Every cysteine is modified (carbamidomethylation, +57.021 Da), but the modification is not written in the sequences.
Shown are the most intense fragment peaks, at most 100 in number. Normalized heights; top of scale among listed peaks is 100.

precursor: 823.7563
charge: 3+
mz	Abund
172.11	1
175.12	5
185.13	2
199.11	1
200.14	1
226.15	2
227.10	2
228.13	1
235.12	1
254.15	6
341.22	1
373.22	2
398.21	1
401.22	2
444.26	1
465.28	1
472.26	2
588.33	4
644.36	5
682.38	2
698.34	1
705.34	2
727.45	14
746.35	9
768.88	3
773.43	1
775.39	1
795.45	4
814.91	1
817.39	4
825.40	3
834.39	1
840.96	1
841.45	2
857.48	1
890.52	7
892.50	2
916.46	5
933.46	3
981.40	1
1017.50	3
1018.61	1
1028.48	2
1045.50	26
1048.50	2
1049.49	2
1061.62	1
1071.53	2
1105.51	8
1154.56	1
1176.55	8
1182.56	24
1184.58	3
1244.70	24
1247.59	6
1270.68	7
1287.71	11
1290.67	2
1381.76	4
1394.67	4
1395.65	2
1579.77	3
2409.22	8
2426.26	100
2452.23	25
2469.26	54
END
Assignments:
- y1 +R, 175.12
- y6, 727.45
- y7 +Y, 890.52
- y8 +K[Carbamyl], 1061.62
- y10 +PE, 1287.71
- y10^2+, 644.36
- b6, 746.35
- b7 +A, 817.39
- b8 +V, 916.46
- b9 +E, 1045.50
- b10 +H, 1182.56
- b13 +PEK[Carbamyl], 1579.77
- y10-NH3, 1270.68
- b9-NH3, 1028.48
- prec, 2469.26
- internal PEK[Carbamyl], 398.21
Candidates:
* RETLMDAVEHPEK[Carbamyl]YPQLTIR | very low, 35%
Neutral mass: 2468.247 Da

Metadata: The sample analysed here came from Enterobacter cloacae. Experimental condition: strain: ATCC 23355; material: cell lysate; extract: streptavidin enrichment of click-labelled proteins. For digestion, trypsin was used. What were the spectra measured on? Q Exactive Plus. Fragment peaks have been charge-reduced to 1+ wherever their charge could be determined.